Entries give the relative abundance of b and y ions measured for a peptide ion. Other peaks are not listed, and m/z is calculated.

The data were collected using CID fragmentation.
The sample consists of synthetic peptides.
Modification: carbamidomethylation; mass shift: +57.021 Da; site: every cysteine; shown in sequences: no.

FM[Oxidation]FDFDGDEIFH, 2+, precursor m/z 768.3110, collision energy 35
295.111=1974 <b2>
303.145=498 <y2>
416.229=516 <y3>
442.180=766 <b3>
490.211=56 <y8 2+>
545.272=795 <y4>
557.206=1548 <b4>
621.259=279 <y10 2+>
660.299=485 <y5>
694.777=1208 <y11 2+>
704.275=1299 <b5>
717.320=3227 <y6>
819.302=1636 <b6>
832.347=3479 <y7>
876.323=197 <b7>
979.416=2966 <y8>
991.350=630 <b8>
1094.443=3125 <y9>
1120.393=380 <b9>
1233.477=593 <b10>
1241.511=9999 <y10>
1380.545=510 <b11>
1388.546=35 <y11>

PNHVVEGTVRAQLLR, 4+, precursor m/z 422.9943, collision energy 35
175.085=154 <b3 2+>
175.119=154 <y1>
201.147=163 <y3 2+>
212.103=47 <b2>
224.619=550 <b4 2+>
274.153=1925 <b5 2+>
288.203=115 <y2>
300.695=31 <y5 2+>
319.538=113 <y8 3+>
338.674=1504 <b6 2+>
349.162=1398 <b3>
367.185=249 <b7 2+>
378.746=895 <y6 2+>
387.544=53 <b11 3+>
401.287=300 <y3>
414.582=1771 <y11 3+>
417.709=86 <b8 2+>
428.280=503 <y7 2+>
430.230=160 <b12 3+>
448.230=2285 <b4>
467.925=68 <b13 3+>
478.804=894 <y8 2+>
493.291=188 <y13 3+>
505.619=19 <b14 3+>
507.314=4226 <y9 2+>
529.346=131 <y4>
531.306=840 <y14 3+>
545.294=27 <b10 2+>
547.299=552 <b5>
571.836=9999 <y10 2+>
600.383=136 <y5>
621.370=1446 <y11 2+>
644.841=37 <b12 2+>
670.904=68 <y12 2+>
676.341=148 <b6>
701.383=42 <b13 2+>
733.363=24 <b7>
739.434=17 <y13 2+>
757.926=8 <b14 2+>
796.455=3 <y14 2+>
834.410=5 <b8>
855.552=4 <y7>

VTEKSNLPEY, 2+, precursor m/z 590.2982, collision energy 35
182.081=224 <y1>
201.123=231 <b2>
311.124=129 <y2>
330.166=52 <b3>
330.172=52 <b6 2+>
386.714=14 <b7 2+>
408.177=9052 <y3>
435.240=268 <b8 2+>
458.261=175 <b4>
490.240=68 <y8 2+>
499.761=1279 <b9 2+>
521.261=342 <y4>
540.764=334 <y9 2+>
545.293=101 <b5>
635.304=60 <y5>
659.336=303 <b6>
722.336=203 <y6>
772.420=9999 <b7>
850.430=283 <y7>
869.473=271 <b8>
979.473=987 <y8>
998.515=1002 <b9>
1080.521=136 <y9>

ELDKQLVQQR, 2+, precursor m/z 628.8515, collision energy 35
243.134=131 <b2>
303.178=1731 <y2>
322.198=23 <y5 2+>
358.161=255 <b3>
386.227=29 <y6 2+>
431.236=7045 <y3>
450.275=5312 <y7 2+>
486.256=609 <b4>
507.788=3891 <y8 2+>
530.305=6376 <y4>
541.796=60 <b9 2+>
564.330=1727 <y9 2+>
614.314=1450 <b5>
643.389=9052 <y5>
727.398=1198 <b6>
771.447=9999 <y6>
826.467=1902 <b7>
899.542=1020 <y7>
954.525=507 <b8>
1014.569=1171 <y8>
1082.584=543 <b9>
1127.653=16 <y9>

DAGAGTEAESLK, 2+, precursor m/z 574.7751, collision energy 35
187.071=1171 <b2>
244.093=2966 <b3>
260.197=579 <y2>
315.130=3833 <b4>
347.229=1794 <y3>
372.151=924 <b5>
389.203=116 <y7 2+>
417.714=245 <y8 2+>
453.232=327 <y9 2+>
473.199=2912 <b6>
476.271=1086 <y4>
481.743=5537 <y10 2+>
517.262=2729 <y11 2+>
547.309=2157 <y5>
602.242=724 <b7>
673.279=388 <b8>
676.351=1899 <y6>
777.399=1647 <y7>
802.321=1208 <b9>
834.420=9999 <y8>
889.353=873 <b10>
905.457=1494 <y9>
962.479=2634 <y10>
1002.437=1395 <b11>
1033.516=22 <y11>

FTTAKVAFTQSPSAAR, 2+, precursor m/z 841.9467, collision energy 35
246.156=60 <y2>
249.123=91 <b2>
317.193=99 <y3>
350.171=138 <b3>
404.225=221 <y4>
409.212=24 <y8 2+>
421.208=565 <b4>
484.266=298 <b9 2+>
501.278=1466 <y5>
518.265=117 <y10 2+>
548.295=129 <b10 2+>
549.303=786 <b5>
588.310=2156 <y6>
631.846=1059 <y12 2+>
640.338=67 <b12 2+>
648.372=3464 <b6>
667.365=994 <y13 2+>
716.369=1549 <y7>
717.889=1340 <y14 2+>
719.372=2370 <b14 2+>
719.409=2370 <b7>
768.412=429 <y15 2+>
817.416=3669 <y8>
866.477=1038 <b8>
964.485=4660 <y9>
967.525=868 <b9>
1035.522=9999 <y10>
1095.583=1063 <b10>
1134.590=5829 <y11>
1182.615=1110 <b11>
1262.685=992 <y12>
1279.668=32 <b12>
1333.722=271 <y13>
1366.700=41 <b13>
1434.770=61 <y14>
1437.737=183 <b14>
1508.774=348 <b15>
1535.818=80 <y15>

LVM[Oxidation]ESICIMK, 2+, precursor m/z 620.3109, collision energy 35
213.160=594 <b2>
278.153=682 <y2>
332.680=17 <y5 2+>
360.195=909 <b3>
376.196=127 <y6 2+>
391.237=451 <y3>
489.238=545 <b4>
514.235=9999 <y8 2+>
551.268=1654 <y4>
563.769=1759 <y9 2+>
576.270=534 <b5>
664.352=1090 <y5>
689.354=276 <b6>
751.384=1867 <y6>
849.384=303 <b7>
880.427=2866 <y7>
962.469=529 <b8>
1027.462=4702 <y8>
1093.509=566 <b9>
1126.531=66 <y9>

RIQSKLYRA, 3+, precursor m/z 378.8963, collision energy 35
135.600=48 <b2 2+>
199.629=359 <b3 2+>
205.113=51 <y3 2+>
243.145=92 <b4 2+>
246.156=372 <y2>
261.655=1575 <y4 2+>
270.192=1304 <b2>
307.193=348 <b5 2+>
325.703=1034 <y5 2+>
363.735=2251 <b6 2+>
369.219=3000 <y6 2+>
398.251=2834 <b3>
409.219=7167 <y3>
433.248=199 <y7 2+>
445.266=42 <b7 2+>
485.283=3801 <b4>
489.790=288 <y8 2+>
522.303=9999 <y4>
523.317=2756 <b8 2+>
613.378=2187 <b5>
650.398=390 <y5>
737.430=313 <y6>
865.489=89 <y7>

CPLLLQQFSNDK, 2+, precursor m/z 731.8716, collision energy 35
258.091=227 <b2>
262.140=339 <y2>
371.175=4541 <b3>
376.183=716 <y3>
433.704=63 <y7 2+>
463.215=2320 <y4>
484.259=3547 <b4>
490.246=170 <y8 2+>
546.788=96 <y9 2+>
597.343=2654 <b5>
603.330=825 <y10 2+>
610.283=2253 <y5>
651.856=1174 <y11 2+>
725.401=382 <b6>
738.342=674 <y6>
853.460=1246 <b7>
866.400=5117 <y7>
979.484=9999 <y8>
1000.528=1283 <b8>
1087.560=526 <b9>
1092.568=3449 <y9>
1201.603=338 <b10>
1205.652=1066 <y10>
1302.705=78 <y11>
1316.630=593 <b11>

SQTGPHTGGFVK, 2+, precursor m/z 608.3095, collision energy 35
216.098=1913 <b2>
246.181=541 <y2>
304.643=81 <b6 2+>
317.146=869 <b3>
355.167=18 <b7 2+>
373.203=247 <y7 2+>
374.167=270 <b4>
383.678=21 <b8 2+>
393.250=309 <y3>
421.730=619 <y8 2+>
450.240=1678 <y9 2+>
450.271=1678 <y4>
471.220=162 <b5>
485.723=105 <b10 2+>
500.764=9999 <y10 2+>
507.293=2096 <y5>
535.257=169 <b11 2+>
564.793=489 <y11 2+>
608.279=6 <b6>
608.340=6 <y6>
709.326=998 <b7>
745.399=709 <y7>
766.348=290 <b8>
823.369=221 <b9>
842.452=3715 <y8>
899.473=6782 <y9>
970.438=1473 <b10>
1000.521=6498 <y10>
1069.506=4253 <b11>
1128.580=3 <y11>